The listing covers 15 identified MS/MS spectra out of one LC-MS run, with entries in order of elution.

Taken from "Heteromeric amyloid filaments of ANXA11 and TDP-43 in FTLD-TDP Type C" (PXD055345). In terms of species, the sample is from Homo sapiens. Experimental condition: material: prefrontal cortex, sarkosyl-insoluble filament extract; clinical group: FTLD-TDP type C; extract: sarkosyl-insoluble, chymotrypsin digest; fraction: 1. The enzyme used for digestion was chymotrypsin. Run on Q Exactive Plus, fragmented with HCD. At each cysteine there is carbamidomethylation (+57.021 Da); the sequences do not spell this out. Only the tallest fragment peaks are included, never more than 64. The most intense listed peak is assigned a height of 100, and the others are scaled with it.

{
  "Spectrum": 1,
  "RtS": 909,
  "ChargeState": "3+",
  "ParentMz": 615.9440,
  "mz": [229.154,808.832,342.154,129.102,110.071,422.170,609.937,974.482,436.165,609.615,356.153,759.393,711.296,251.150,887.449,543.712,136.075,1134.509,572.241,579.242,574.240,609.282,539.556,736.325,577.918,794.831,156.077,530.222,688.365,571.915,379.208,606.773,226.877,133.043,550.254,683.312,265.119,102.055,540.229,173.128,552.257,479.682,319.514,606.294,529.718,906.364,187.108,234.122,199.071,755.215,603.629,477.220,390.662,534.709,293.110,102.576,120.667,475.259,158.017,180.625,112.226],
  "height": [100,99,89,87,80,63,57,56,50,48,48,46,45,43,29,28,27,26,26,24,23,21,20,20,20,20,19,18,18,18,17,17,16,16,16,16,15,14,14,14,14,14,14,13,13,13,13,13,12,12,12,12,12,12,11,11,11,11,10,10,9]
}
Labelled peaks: immonium E (102.055); immonium H (110.071); immonium C(cam) (133.043); y2 (229.154); b6^2+ (356.153); b7^2+ (436.165); b8^2+ (479.682); b9-H2O^2+ (534.709); b9^2+ (543.712); b5 (574.240); b10^2+ (579.242); precursor-H2O^3+ (609.615); precursor-NH3^3+ (609.937); y6 (688.365); b6 (711.296); y7 (759.393); b14^2+ (808.832); y8 (887.449); y9 (974.482); y10 (1134.509)
Best match: ARCEGHCSQASRSEPL with an M+1 precursor
Probability: 90%
Mods: only the fixed ones
Observed mass: 1844.810 Da (M+1 peak)
Residues the ladder does not order: A1-G5, S11-E14, P15-L16

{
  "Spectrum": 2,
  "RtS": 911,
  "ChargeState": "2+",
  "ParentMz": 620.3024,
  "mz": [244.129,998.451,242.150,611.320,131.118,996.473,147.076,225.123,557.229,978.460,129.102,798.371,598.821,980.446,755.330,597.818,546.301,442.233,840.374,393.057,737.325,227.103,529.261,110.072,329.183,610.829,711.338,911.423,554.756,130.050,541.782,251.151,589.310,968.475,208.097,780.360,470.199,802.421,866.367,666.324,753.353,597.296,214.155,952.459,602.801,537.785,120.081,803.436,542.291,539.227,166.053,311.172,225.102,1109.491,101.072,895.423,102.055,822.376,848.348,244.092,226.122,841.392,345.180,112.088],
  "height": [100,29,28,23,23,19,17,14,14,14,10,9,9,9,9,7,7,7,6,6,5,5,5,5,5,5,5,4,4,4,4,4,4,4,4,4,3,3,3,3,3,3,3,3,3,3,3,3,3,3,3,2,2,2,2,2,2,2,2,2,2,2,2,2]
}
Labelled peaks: immonium Q (101.072); immonium H (110.072); y1-NH3 (130.050); y1 (147.076); a2 (214.155); b2-NH3 (225.123); y2-NH3 (227.103); b2 (242.150); y2 (244.129); b3-H2O (311.172); b3 (329.183); y3 (345.180); y4 (442.233); y5 (529.261); y11-H2O^2+ (554.756); y6 (666.324); b7 (711.338); y7 (753.353); b8-H2O (780.360); b8 (798.371); y8-H2O (822.376); y8 (840.374); b9 (895.423); y9 (911.423); a10 (968.475); b10-H2O (978.460); y10-H2O (980.446); b10 (996.473); y10 (998.451); y11-NH3 (1109.491)
Best match: LQSASSHSPTPQ
Probability: 99%
Mods: none
Error: +0.9 ppm
Observed mass: 1238.590 Da
Residues the ladder does not order: L1-Q2

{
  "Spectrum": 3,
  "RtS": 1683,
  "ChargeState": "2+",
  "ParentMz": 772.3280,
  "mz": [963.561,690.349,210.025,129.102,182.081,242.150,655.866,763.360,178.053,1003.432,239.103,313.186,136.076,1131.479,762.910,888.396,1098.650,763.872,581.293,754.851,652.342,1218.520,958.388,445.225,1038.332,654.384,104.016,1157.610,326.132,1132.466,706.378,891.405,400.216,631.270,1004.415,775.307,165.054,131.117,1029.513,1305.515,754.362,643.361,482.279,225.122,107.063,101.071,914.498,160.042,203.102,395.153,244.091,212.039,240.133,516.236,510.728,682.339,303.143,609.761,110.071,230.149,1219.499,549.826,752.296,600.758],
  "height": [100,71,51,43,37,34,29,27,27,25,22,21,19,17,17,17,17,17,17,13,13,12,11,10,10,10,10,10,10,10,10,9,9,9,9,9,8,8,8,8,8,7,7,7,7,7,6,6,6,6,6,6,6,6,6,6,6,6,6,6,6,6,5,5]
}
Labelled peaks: immonium Q (101.071); immonium Y (136.076); y1 (182.081); a2 (203.102); y2 (239.103); y3 (326.132); y4-H2O (395.153); b4 (516.236); b11-H2O^2+ (600.758); b11^2+ (609.761); b5 (631.270); y7-NH3 (752.296); b7 (775.307); b8 (888.396); b9 (1003.432); b10 (1131.479); b11 (1218.520)
Best match: TEERDGSLN[+0.9840]QSSGY
Probability: 98%
Mods: deamidation on N9
Error: -1.3 ppm
Observed mass: 1542.641 Da
Residues the ladder does not order: T1-R4, G6-S7

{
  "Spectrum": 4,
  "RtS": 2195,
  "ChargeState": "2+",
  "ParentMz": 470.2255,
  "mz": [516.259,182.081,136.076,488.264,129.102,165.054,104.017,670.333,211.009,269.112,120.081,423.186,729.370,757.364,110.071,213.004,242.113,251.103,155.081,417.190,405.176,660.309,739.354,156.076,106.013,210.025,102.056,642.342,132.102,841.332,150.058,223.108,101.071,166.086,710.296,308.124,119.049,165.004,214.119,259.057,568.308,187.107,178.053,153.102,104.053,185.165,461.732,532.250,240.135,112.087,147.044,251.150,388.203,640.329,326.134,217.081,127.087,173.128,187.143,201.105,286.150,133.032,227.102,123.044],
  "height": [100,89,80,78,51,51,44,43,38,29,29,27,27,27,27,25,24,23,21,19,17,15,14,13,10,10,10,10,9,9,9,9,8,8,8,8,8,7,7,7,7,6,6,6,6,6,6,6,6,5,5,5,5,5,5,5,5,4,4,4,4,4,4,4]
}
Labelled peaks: immonium E (102.056); immonium M (104.053); immonium R-NH3 (112.087); int PG-CO (127.087); immonium Y (136.076); int PG (155.081); y1 (182.081); int PGS (242.113); y2-H2O (251.103); y2 (269.112); b2 (286.150); y3-H2O (308.124); y3 (326.134); y4-H2O (405.176); b3 (417.190); y4 (423.186); a4 (488.264); b4 (516.259); a6 (642.342); b6 (670.333); a7 (729.370); b7-H2O (739.354); b7 (757.364)
Best match: REMVPGSY with an M+1 precursor
Probability: 99%
Mods: none
Observed mass: 938.436 Da (M+1 peak)
Residues the ladder does not order: R1-E2

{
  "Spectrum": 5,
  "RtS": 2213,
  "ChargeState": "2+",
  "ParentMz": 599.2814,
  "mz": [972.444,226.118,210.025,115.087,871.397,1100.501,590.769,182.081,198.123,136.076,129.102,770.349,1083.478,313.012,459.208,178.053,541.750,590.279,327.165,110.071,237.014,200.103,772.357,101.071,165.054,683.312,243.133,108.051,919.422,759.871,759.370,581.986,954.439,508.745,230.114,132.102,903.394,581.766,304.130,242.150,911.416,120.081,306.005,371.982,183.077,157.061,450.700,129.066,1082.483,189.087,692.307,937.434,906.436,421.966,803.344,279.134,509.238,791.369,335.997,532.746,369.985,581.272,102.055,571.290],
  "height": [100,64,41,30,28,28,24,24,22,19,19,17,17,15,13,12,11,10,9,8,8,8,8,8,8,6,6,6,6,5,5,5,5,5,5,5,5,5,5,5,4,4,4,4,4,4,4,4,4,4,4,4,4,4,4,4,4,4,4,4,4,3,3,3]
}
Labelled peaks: immonium Q (101.071); immonium Y (136.076); y1 (182.081); int TS (189.087); a2 (198.123); b2 (226.118); int QT (230.114); b3 (327.165); b8-NH3^2+ (450.700); b8^2+ (459.208); b9^2+ (508.745); y9-H2O^2+ (541.750); precursor-H2O^2+ (590.279); precursor-NH3^2+ (590.769); y5 (683.312); y6 (770.349); y7 (871.397); y8-H2O (954.439); y8 (972.444); y9-H2O (1082.483); y9-NH3 (1083.478); y9 (1100.501)
Best match: PQTTSMRDVY
Probability: 99%
Mods: none
Error: -1.1 ppm
Observed mass: 1196.548 Da
Residues the ladder does not order: M6-D8

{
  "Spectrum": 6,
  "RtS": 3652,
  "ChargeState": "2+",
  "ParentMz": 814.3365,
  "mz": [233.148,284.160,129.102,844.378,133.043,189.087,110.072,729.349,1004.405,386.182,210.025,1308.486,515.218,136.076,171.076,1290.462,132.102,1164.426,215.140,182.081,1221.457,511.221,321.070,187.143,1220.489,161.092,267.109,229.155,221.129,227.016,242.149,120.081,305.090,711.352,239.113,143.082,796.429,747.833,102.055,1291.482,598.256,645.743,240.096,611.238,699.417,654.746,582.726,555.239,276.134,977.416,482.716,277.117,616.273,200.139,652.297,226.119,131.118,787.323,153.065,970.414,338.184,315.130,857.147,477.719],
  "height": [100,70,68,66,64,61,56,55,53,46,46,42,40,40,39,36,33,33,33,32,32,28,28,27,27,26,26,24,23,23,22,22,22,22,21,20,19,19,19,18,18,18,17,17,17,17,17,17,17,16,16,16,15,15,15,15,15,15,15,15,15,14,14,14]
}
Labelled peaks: immonium E (102.055); immonium H (110.072); immonium F (120.081); y1 (132.102); immonium C(cam) (133.043); int ST-CO (161.092); int ST-H2O (171.076); int ST (189.087); y2-H2O (215.140); a2 (221.129); y2 (233.148); int HE-CO (239.113); int HE (267.109); int CGS (305.090); b3 (386.182); b4 (515.218); b9^2+ (582.726); b5-H2O (598.256); b10^2+ (611.238); b5 (616.273); b11-H2O^2+ (645.743); b11^2+ (654.746); b6-H2O (711.352); b6 (729.349); b7 (844.378); b8 (1004.405); b9 (1164.426); b10 (1221.457); b11-H2O (1290.462); b11 (1308.486)
Best match: TFHETLDCCGSSTL
Probability: 99%
Mods: only the fixed ones
Error: -4.3 ppm
Observed mass: 1626.658 Da
Residues the ladder does not order: T1-H3

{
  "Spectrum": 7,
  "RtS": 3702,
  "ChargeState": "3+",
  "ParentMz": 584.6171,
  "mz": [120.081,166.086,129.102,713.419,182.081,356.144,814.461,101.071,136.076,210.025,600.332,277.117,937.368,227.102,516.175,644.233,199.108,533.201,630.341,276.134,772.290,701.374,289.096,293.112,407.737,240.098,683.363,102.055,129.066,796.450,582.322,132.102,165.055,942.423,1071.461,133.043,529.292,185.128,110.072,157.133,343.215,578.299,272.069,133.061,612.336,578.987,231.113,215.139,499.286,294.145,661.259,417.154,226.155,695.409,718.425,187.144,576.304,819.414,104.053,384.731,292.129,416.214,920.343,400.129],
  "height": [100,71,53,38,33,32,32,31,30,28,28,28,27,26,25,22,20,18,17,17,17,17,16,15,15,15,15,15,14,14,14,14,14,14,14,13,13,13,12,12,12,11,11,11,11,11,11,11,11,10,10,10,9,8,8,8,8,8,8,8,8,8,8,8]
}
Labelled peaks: immonium Q (101.071); immonium E (102.055); immonium F (120.081); immonium C(cam) (133.043); a2 (157.133); y1 (166.086); b2 (185.128); y2-H2O (276.134); y2-NH3 (277.117); y2 (294.145); int PEE (356.144); b8^2+ (407.737); int KADT (416.214); int CQQ (417.154); b5 (499.286); int PEEC (516.175); b11-H2O^2+ (576.304); b6-H2O (582.322); b6 (600.332); int PEECQ (644.233); b7-H2O (695.409); b7 (713.419); int PEECQQ (772.290); b8-H2O (796.450); b8 (814.461); y7-NH3 (920.343); y7 (937.368)
Best match: IAKADTLTPEECQQF with an M+1 precursor
Probability: 99%
Mods: only the fixed ones
Observed mass: 1750.829 Da (M+1 peak)
Residues the ladder does not order: I1-A2, K3-D5, P9-Q13

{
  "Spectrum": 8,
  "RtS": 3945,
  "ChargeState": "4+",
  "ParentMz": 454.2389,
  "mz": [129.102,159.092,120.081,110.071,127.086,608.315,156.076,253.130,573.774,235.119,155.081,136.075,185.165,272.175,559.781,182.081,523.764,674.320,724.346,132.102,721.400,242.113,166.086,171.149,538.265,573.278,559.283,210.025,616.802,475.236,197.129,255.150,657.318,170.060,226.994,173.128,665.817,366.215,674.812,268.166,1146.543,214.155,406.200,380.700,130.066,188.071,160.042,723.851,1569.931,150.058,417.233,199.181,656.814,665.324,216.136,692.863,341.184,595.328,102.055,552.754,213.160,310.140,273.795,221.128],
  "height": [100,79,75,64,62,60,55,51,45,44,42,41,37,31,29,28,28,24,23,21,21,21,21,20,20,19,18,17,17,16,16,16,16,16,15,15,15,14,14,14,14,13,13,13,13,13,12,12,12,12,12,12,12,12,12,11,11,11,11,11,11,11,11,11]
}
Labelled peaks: immonium E (102.055); immonium H (110.071); a2 (127.086); immonium Y (136.075); b2 (155.081); immonium W (159.092); y1 (182.081); b3 (268.166); y8^2+ (475.236); y9^2+ (523.764); y10^2+ (616.802); y11^2+ (674.320); y12^2+ (723.851)
Best match: GPLVVDWPHKAESKSY with an M+1 precursor
Probability: 99%
Mods: none
Observed mass: 1812.926 Da (M+1 peak)
Residues the ladder does not order: G1-P2, H9-S15

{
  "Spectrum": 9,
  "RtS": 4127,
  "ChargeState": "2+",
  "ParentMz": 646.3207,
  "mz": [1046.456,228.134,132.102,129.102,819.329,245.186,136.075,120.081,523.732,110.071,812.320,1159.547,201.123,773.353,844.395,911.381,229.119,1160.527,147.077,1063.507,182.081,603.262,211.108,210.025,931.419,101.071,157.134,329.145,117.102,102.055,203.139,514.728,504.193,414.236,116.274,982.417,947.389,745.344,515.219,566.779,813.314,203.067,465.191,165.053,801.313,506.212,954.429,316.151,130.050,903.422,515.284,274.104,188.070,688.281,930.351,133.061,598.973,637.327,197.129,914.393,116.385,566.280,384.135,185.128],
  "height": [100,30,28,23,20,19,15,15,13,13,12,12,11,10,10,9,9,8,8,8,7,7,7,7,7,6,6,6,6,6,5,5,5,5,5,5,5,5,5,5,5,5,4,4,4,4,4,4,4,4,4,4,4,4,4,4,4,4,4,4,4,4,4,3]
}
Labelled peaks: immonium Q (101.071); immonium E (102.055); y1 (132.102); int DL-CO (201.123); int SD (203.067); b2-NH3 (211.108); b2 (228.134); int DL (229.119); y2 (245.186); int ASD (274.104); int SDL (316.151); b9-H2O^2+ (514.728); b9-NH3^2+ (515.219); b9^2+ (523.732); b6 (773.353); b7 (844.395); b8-NH3 (914.393); b8 (931.419); b9 (1046.456); y9 (1063.507); b10 (1159.547)
Best match: VQMREEASDLL with an M+1 precursor
Probability: 99%
Mods: none
Observed mass: 1290.627 Da (M+1 peak)
Residues the ladder does not order: V1-Q2, M3-E6

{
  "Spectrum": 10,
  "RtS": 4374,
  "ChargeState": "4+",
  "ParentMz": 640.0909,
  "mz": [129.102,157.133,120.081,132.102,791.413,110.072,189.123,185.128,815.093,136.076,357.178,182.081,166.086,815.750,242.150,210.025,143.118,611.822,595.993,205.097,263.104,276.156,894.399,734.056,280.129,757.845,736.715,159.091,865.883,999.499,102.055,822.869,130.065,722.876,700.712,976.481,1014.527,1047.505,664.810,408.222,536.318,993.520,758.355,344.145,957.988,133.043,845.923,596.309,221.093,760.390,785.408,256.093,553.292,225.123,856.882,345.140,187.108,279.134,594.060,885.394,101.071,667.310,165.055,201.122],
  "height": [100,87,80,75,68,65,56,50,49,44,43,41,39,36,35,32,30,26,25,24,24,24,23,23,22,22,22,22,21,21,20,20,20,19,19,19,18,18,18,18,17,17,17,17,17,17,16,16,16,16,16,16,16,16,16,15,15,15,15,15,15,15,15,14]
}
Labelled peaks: immonium Q (101.071); immonium E (102.055); immonium H (110.072); immonium F (120.081); a2 (157.133); y1 (166.086); b2 (185.128); b3 (242.150); y2-NH3 (263.104); y2 (280.129); int SEQ (345.140); b4 (357.178); y3 (408.222); y4 (536.318); y12^2+ (722.876); y19^3+ (734.056); y21^3+ (791.413); y22^3+ (815.093); y16^2+ (957.988); y8 (993.520); b10 (999.499)
Best match: IAGDTALDKNIHQSVSEQIKKNF with an M+1 precursor
Probability: 98%
Mods: none
Observed mass: 2556.334 Da (M+1 peak)
Residues the ladder does not order: T5-L7, D8-N10, H12-V15, S16-I19

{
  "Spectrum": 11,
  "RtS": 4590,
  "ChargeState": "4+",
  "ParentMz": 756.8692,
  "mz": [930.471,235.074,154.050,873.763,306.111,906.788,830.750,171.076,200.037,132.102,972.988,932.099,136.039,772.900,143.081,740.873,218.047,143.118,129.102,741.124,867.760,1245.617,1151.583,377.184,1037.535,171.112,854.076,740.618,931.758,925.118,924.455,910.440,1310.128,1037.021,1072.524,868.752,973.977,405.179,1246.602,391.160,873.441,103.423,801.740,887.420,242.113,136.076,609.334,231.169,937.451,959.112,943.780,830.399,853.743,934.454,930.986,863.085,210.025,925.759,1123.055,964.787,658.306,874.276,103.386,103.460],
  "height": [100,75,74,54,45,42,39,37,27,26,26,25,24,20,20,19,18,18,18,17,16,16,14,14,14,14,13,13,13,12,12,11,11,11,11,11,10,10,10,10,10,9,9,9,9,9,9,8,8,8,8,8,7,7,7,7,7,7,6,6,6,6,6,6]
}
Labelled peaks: y1 (132.102); int AA (143.081); int AV-CO (143.118); b2-CH4SO (171.076); int AV (171.112); y2 (231.169); b2 (235.074); b3-CH4SO (242.113); b3 (306.111); a4 (377.184); b4 (405.179); b7-CH4SO (658.306); precursor-CH4SO^4+ (740.618); precursor-CH4SO^4+ isotope (740.873); precursor-CH4SO^4+ 2nd isotope (741.124); y15^2+ (772.900); y24^3+ (801.740); y25^3+ (830.750); y26^3+ (873.763); y27^3+ (906.788); y28^3+ (930.471); b28^3+ (931.758); b28^3+ isotope (932.099); y18^2+ (937.451); b29^3+ (964.787); y19^2+ (972.988); y20^2+ (1037.021); y22^2+ (1123.055); y23^2+ (1151.583); y25^2+ (1245.617); y26^2+ (1310.128)
Best match: SM[+15.9949]AVESTGTAKAEAESRAEAARIEGEGSVL with an M+1 precursor
Probability: 90%
Mods: oxidation on M2
Observed mass: 3023.448 Da (M+1 peak)
Residues the ladder does not order: S1-M2, T9-A10, E13-E15, S16-S28

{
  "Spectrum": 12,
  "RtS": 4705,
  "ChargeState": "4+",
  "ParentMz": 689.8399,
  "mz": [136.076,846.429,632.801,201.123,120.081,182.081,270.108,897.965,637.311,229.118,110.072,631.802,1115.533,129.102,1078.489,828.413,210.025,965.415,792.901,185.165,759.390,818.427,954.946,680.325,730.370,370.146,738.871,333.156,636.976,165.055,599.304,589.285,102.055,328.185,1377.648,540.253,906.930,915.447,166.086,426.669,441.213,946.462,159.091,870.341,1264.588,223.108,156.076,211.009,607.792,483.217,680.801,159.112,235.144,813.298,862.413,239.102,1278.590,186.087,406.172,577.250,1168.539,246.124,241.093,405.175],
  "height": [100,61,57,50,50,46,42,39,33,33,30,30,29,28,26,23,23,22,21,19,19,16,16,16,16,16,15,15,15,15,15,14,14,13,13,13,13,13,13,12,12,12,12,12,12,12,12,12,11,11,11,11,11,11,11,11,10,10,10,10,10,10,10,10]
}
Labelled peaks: immonium E (102.055); immonium H (110.072); immonium Y (136.076); y1 (182.081); a2 (185.165); int LS (201.123); int PGD (270.108); y3 (406.172); y10^2+ (589.285); y11^2+ (632.801); y17^3+ (636.976); y17^3+ isotope (637.311); b13-H2O^2+ (680.325); y6-H2O (730.370); y13^2+ (738.871); b7 (759.390); b8-H2O (828.413); b8 (846.429); y7 (862.413); y17-NH3^2+ (946.462); y17^2+ (954.946); y9 (1078.489); b11 (1115.533); y11 (1264.588); b12 (1278.590); b13 (1377.648)
Best match: LVRDSSTSPGDYVLSVSENSRVSHY with an M+2 precursor
Probability: 90%
Mods: none
Observed mass: 2755.330 Da (M+2 peak)
Residues the ladder does not order: L1-T7, P9-D11, S17-E18, N19-V22, S23-H24

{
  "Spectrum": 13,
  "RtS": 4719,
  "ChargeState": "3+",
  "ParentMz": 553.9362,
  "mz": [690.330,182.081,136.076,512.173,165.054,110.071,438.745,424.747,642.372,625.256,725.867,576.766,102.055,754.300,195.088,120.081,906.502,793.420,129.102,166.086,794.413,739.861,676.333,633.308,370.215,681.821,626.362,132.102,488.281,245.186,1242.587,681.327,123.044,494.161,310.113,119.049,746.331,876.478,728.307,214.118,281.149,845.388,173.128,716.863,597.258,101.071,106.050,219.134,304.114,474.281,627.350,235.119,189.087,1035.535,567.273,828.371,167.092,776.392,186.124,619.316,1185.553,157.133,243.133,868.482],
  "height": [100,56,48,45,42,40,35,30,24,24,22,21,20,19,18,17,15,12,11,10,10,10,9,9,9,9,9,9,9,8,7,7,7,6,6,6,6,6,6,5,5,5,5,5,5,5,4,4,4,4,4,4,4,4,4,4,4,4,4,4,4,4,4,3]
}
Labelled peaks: immonium E (102.055); immonium H (110.071); immonium Y (136.076); a2 (167.092); y1 (182.081); int NV-CO (186.124); b2 (195.088); int NV (214.118); int LQ[+0.9840] (243.133); y2 (281.149); b3 (310.113); b5-H2O (494.161); b5 (512.173); b10^2+ (576.766); a6 (597.258); b6 (625.256); b11^2+ (633.308); b12-H2O^2+ (681.327); b12-NH3^2+ (681.821); b12^2+ (690.330); b13^2+ (739.861); b7 (754.300); y6-NH3 (776.392); y6 (793.420); y7 (906.502)
Best match: HGDSDLQ[+0.9840]LERINVY
Probability: 99%
Mods: deamidation on Q7
Error: -2.0 ppm
Observed mass: 1658.787 Da
Residues the ladder does not order: H1-G2, S4-D5, E9-R10

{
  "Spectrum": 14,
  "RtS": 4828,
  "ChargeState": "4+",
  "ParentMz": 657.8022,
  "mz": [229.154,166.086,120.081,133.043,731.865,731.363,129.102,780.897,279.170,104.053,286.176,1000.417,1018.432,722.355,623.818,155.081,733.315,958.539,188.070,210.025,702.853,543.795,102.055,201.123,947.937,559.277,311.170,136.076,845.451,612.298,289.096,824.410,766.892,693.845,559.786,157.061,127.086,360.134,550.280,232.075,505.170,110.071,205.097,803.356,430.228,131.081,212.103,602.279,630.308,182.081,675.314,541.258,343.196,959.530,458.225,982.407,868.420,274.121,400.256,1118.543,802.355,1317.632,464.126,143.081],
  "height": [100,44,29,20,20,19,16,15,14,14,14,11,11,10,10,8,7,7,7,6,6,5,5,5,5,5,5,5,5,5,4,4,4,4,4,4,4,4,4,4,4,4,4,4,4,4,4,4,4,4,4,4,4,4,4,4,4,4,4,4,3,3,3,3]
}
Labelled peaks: immonium M (104.053); int GP-CO (127.086); a2 (131.081); immonium C(cam) (133.043); int GP (155.081); int GGP (212.103); y2 (229.154); int CA (232.075); int IC (274.121); y3 (286.176); int CAG (289.096); y4 (343.196); int CAGA (360.134); b4 (400.256); y5 (430.228); int CMGD (464.126); b10^2+ (559.786); y7 (602.279); b12^2+ (623.818); b14-H2O^2+ (693.845); b14^2+ (702.853); b15-H2O^2+ (722.355); b15^2+ (731.363); b15^2+ isotope (731.865); y8 (733.315); b16^2+ (780.897); b17^2+ (824.410); b8 (845.451); b19^2+ (947.937); b9 (958.539)
Best match: GTKIKDAMICAGASGVSSCMGDSGGPL with an M+1 precursor
Probability: 99%
Mods: only the fixed ones
Observed mass: 2627.180 Da (M+1 peak)
Residues the ladder does not order: G1-I4, K5-M8, A11-G12, A13-S14, S18-C19, G21-D22, P26-L27

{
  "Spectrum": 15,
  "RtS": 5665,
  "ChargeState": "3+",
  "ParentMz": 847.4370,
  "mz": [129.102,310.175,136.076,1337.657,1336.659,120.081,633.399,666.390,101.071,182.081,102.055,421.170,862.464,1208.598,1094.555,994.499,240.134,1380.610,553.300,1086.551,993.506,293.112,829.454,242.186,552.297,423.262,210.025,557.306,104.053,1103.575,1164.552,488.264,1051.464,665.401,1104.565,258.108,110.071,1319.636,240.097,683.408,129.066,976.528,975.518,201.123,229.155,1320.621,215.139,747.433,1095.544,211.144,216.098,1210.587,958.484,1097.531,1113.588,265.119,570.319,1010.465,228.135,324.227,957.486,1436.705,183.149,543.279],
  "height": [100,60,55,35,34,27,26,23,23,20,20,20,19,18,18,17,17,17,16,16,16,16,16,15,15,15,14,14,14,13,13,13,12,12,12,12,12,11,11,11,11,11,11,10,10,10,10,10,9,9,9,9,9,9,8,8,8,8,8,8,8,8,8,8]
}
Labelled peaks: a1 (101.071); immonium E (102.055); immonium M (104.053); b2-H2O^2+ (120.081); int GA (129.066); immonium Y (136.076); y1 (182.081); int PL-CO (183.149); int PL (211.144); int NT (216.098); int QV (228.135); int EQ-H2O (240.097); b2-NH3 (240.134); int LK (242.186); int EQ (258.108); int YE-CO (265.119); int YE (293.112); y2 (310.175); int PLL (324.227); int YEQ (421.170); y3 (423.262); b8^2+ (488.264); b9-H2O^2+ (543.279); b9^2+ (552.297); b5-NH3 (553.300); b5 (570.319); y5 (633.399); b6-H2O (665.401); b6-NH3 (666.390); b6 (683.408); y6 (747.433); b7-NH3 (829.454); y7 (862.464); b8-H2O (957.486); b8-NH3 (958.484); b8 (975.518); b8 isotope (976.528); y8 (993.506); b9-NH3 (1086.551); y9 (1094.555); y19-NH3^2+ (1097.531); b9 (1103.575); y10 (1208.598); y12-NH3 (1319.636); y12 (1336.659); y12 isotope (1337.657)
Best match: QKAIEIYEQVGANTMDNPLLKY with an M+2 precursor
Probability: 99%
Mods: none
Observed mass: 2539.289 Da (M+2 peak)
Residues the ladder does not order: Q1-E5, Y7-E8, G11-A12, P18-L19